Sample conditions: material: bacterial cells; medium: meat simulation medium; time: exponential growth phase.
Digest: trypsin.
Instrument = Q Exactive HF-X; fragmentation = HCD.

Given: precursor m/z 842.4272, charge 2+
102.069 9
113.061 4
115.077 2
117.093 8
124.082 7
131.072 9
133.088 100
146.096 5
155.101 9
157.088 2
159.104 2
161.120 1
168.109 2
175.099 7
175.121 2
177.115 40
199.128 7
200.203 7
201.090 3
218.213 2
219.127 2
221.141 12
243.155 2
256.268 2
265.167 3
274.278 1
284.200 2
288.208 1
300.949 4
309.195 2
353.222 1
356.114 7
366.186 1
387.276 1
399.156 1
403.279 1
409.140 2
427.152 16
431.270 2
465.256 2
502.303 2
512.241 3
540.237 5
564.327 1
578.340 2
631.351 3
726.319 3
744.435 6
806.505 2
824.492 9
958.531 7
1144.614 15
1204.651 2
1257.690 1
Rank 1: [Gln->pyro-Glu]-QDEAIWDVLEDVIR
Match confidence: 99%
Alternatives: none found
Chemical formula: C75H114N18O26
Monoisotopic mass: 1682.8152 Da
Backbone bonds with an ion: 10 of 13
From protein: DNA-directed RNA polymerase subunit beta' (rpoC, A0AAW9JXY1)
Protein's organism: Carnobacterium maltaromaticum
Observed mass: 1682.840 Da
Marked peaks: 175.12 y1, 288.21 y2, 356.11 b3, 387.28 y3, 399.16 a4, 409.14 b4-H2O, 427.15 b4, 502.30 y4, 512.24 a5, 540.24 b5, 631.35 y5, 726.32 b6, 744.44 y6, 958.53 y8, 1144.61 y9, 1257.69 y10